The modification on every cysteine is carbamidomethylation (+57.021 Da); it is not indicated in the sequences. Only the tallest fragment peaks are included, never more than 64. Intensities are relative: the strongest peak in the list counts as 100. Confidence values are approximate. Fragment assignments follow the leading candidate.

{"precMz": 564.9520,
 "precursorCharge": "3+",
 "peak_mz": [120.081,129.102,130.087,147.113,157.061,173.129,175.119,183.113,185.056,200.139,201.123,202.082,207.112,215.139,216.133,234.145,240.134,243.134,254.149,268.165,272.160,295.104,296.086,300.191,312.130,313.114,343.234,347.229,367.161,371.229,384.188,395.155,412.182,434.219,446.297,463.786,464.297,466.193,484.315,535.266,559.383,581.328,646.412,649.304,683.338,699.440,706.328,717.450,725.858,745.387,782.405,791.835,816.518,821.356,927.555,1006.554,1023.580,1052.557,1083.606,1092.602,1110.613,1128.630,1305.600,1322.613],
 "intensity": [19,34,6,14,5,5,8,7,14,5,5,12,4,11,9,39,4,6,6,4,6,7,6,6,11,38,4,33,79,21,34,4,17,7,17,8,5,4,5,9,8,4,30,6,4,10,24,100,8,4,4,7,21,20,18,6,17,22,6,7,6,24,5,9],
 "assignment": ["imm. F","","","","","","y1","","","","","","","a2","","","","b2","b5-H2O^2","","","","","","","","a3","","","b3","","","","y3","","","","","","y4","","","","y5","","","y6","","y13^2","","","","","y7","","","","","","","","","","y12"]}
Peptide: LEKPGLSFDGNTCVR
Assignment confidence: 0.99
Next best: nothing close
Mods: only the fixed ones
Theoretical neutral mass: 1691.8301 Da
Precursor mass error: +2.4 ppm
Protein: MAM domain-containing protein (NEMVEDRAFT_v1g207188, A7S5N4)
Residues: 150-164
Organism: Nematostella vectensis
Measured neutral mass: 1691.834 Da

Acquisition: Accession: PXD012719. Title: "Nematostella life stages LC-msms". Taxonomy: Nematostella vectensis. Digestion protease: trypsin. Tandem mass spectra were obtained on Q Exactive. These are deconvoluted peaks, so an ion of higher charge, the precursor included, can appear at its 1+ m/z.